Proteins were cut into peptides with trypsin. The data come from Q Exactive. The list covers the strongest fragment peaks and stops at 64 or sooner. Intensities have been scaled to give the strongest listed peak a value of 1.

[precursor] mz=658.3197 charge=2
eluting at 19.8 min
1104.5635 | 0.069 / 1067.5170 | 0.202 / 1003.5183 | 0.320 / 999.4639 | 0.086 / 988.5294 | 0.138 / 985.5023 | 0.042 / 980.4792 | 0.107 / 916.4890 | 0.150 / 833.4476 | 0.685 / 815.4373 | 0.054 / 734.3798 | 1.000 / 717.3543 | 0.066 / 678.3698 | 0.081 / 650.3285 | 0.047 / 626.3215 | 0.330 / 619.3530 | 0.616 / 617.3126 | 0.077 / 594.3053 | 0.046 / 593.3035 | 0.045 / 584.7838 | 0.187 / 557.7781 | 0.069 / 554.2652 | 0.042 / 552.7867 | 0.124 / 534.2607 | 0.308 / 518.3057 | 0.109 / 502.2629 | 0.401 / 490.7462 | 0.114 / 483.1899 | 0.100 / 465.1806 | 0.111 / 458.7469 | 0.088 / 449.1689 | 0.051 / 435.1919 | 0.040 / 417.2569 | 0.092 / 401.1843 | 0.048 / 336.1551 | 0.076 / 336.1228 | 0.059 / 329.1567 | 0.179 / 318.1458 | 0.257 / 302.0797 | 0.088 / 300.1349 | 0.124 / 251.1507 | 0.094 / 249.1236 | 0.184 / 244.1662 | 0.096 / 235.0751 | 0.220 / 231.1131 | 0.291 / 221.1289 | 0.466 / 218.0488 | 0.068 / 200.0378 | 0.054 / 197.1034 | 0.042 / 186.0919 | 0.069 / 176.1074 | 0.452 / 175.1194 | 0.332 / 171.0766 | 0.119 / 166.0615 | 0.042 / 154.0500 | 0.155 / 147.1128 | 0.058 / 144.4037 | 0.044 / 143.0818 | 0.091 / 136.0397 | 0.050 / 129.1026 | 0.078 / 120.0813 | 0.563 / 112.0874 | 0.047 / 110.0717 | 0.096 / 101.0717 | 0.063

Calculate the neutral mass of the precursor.
A neutral mass of 1314.625 Da follows from (m/z − 1.00728) × 2.

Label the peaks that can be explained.
175.1194: y1 +R; 417.2569: y3 +NK; 518.3057: y4 +T; 619.3530: y5 +T; 734.3798: y6 +D; 833.4476: y7 +V; 980.4792: y8 +M[Oxidation]; 490.7462: y8²⁺; 1067.5170: y9 +S; 534.2607: y9²⁺; 584.7838: y10²⁺ +T; 249.1236: b2 +FT; 336.1551: b3 +S; 483.1899: b4 +M[Oxidation]; 717.3543: y6-NH3; 815.4373: y7-H2O; 916.4890: y8-CH4SO; 458.7469: y8-CH4SO²⁺; 1003.5183: y9-CH4SO; 502.2629: y9-CH4SO²⁺; 1104.5635: y10-CH4SO; 552.7867: y10-CH4SO²⁺; 231.1131: b2-H2O; 318.1458: b3-H2O; 465.1806: b4-H2O; 221.1289: a2; 626.3215: prec-CH4SO²⁺; 235.0751: internal SM[Oxidation]; 336.1228: internal TSM[Oxidation]; 435.1919: internal TSM[Oxidation]V; 449.1689: internal SM[Oxidation]VD; 112.0874: immonium R-NH3; 120.0813: immonium F

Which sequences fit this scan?
FTSM[Oxidation]VDTTNKR
P(correct): 99%
Close rivals: none close

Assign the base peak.
Assignment for m/z 734.3798: y6, i.e. the last 6 residues (DTTNKR), charge 1+.

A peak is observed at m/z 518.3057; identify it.
Peak at m/z 518.3057, assigned y4: the last 4 residues (TNKR), charge 1+.